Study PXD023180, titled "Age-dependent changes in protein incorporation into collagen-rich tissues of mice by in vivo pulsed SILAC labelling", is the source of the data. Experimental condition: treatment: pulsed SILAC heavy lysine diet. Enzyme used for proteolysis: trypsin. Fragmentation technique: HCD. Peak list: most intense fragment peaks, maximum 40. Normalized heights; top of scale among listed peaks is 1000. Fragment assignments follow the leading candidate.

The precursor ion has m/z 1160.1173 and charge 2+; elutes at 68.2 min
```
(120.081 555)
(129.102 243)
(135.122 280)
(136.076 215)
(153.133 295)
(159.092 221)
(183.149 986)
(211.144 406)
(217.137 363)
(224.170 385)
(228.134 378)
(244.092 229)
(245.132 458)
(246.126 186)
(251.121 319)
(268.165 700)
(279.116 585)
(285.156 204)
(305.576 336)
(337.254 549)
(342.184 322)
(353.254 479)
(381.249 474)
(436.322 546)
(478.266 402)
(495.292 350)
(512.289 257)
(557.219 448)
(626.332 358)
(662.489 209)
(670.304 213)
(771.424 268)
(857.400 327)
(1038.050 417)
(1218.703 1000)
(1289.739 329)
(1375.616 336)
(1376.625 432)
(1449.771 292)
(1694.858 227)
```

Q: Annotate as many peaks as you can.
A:
mz,ion
153.133,y1 +K[+6.0201]
224.170,y2 +A
337.254,y3 +L
436.322,y4 +V
662.489,y6 +LI
1218.703,y11
1289.739,y12 +A
1449.771,y13 +C[+57.0215]
1694.858,y15 +NM
1038.050,y19^2
245.132,b2 +ML
342.184,b3 +P
512.289,b5 +IG
135.122,y1-H2O
217.137,a2
268.165,int(PIG)
285.156,int(GLN)
381.249,int(LPIG)
495.292,int(PIGLN)
557.219,int(PTDQD)
626.332,int(PIGLNM)
670.304,int(PTDQDL)

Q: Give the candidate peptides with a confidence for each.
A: MLPIGLNMC[+57.0215]APTDQDLIVLAK[+6.0201], firm

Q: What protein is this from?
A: Ryanodine receptor 1 (Ryr1, E9PZQ0), residues 3518 to 3538.

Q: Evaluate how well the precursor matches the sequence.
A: The error is +2.5 ppm relative to the theoretical m/z of 1160.1145.